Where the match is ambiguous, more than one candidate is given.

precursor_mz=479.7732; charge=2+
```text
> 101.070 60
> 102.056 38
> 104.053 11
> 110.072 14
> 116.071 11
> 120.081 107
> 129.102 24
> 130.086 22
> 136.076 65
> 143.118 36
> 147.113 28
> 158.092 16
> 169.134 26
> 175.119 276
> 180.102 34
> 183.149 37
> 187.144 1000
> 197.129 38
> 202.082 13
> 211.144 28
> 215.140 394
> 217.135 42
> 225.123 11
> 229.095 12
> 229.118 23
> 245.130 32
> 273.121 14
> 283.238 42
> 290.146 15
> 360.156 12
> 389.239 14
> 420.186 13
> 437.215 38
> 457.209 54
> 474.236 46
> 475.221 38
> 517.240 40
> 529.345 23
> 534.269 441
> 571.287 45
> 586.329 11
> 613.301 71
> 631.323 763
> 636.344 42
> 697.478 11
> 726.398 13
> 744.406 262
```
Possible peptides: {"TILPPFDR": "99%"}
PTMs: none
Formula: C45H71N11O12
Theoretical neutral mass: 957.5284 Da
Bond coverage: 6 of 7
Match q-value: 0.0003
From protein: Dihydrolipoyl dehydrogenase (lpdA, S5ZZX2)
Location: 197-204
Observed mass: 957.532 Da
Labelled peaks:
- 120.08: imm F
- 158.09: y1-NH3
- 175.12: y1
- 183.15: internal LP-CO
- 187.14: a2
- 197.13: b2-H2O
- 211.14: internal LP
- 215.14: b2
- 217.14: internal PF-CO
- 245.13: internal PF
- 273.12: y2-NH3
- 290.15: y2
- 360.16: internal PFD
- 420.19: y3-NH3
- 437.22: y3
- 457.21: internal PPFD
- 517.24: y4-NH3
- 534.27: y4
- 631.32: y5
- 726.40: y6-H2O
- 744.41: y6

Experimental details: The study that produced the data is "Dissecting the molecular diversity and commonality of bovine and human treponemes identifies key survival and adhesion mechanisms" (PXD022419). Sample details: organism: Treponema pedis; material: cell pellet. Proteolytic enzyme: trypsin. Instrument used: Q Exactive.